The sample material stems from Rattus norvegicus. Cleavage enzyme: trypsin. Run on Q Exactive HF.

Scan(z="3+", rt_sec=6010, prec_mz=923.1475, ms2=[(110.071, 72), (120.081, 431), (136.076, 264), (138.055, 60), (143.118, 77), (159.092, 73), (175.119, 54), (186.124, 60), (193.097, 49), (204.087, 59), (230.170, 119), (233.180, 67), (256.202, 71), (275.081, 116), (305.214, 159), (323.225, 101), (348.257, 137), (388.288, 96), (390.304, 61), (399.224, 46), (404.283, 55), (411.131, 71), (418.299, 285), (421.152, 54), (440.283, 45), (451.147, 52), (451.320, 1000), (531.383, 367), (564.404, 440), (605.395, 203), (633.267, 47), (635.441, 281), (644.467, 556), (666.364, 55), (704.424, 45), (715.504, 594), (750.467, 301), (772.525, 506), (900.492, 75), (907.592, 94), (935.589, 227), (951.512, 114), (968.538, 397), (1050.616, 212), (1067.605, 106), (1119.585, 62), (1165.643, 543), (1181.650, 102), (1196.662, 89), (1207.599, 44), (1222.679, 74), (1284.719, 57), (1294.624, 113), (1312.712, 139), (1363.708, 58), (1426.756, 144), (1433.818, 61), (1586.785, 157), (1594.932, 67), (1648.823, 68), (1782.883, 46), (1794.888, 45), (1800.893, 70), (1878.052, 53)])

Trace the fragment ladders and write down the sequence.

For the precursor at m/z 923.1475 in charge state 3+, the neutral mass is 2766.421 Da.

Reading from the C-terminal end, the y series starts at water plus a proton (19.018):
y1 451.320: +432.302 = K(+304.21)
y2 564.404: +113.084 = L/I
y3 635.441: +71.037 = A
y4 750.467: +115.026 = D
y? 968.538: +218.071 = a gap (could be A + M(+15.99), or M + S, in either order)
y? 1067.605: +99.067 = V
y? 1181.650: +114.045 = N
From the last y ion up to MH+: 1585.78 = an unassigned stretch

From the N-terminus, the b series, with one proton (1.007) as its origin:
b1 418.299: +417.292 = L/I with the terminal +304.21
b2 531.383: +113.084 = L/I
b3 644.467: +113.084 = L/I
b4 715.504: +71.037 = A
b5 772.525: +57.021 = G
b6 935.589: +163.064 = Y
b7 1050.616: +115.027 = D
b8 1165.643: +115.027 = D
b9 1312.712: +147.069 = F
b10 1426.756: +114.044 = N
b11 1586.785: +160.029 = C(+57.02)

Putting the steps together: [TMTpro]-LLLAGYDDFNC[Carbamidomethyl]NV<gap 218.071>DALK[TMTpro]. This is not a full sequence. Each L may be isoleucine.

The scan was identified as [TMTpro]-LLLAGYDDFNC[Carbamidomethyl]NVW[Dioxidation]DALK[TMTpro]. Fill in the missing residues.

Gap 218.071 -> W[Dioxidation] (218.069)
Whole peptide: calculated 2766.418 Da, measured 2766.421.

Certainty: probable
Marked peaks:
120.081 → imm(F)
136.076 → imm(Y)
159.092 → imm(W)
275.081 → NC[Carbamidomethyl] internal
305.214 → whole tag
390.304 → a1
418.299 → b1
451.147 → GYDD internal
451.320 → y1
531.383 → b2
564.404 → y2
635.441 → y3
644.467 → b3
715.504 → b4
750.467 → y4
772.525 → b5
907.592 → a6
935.589 → b6
951.512 → y5-NH3
968.538 → y5
1050.616 → b7
1067.605 → y6
1165.643 → b8
1181.650 → y7
1284.719 → a9
1312.712 → b9
1426.756 → b10
1586.785 → b11
1782.883 → b13-NH3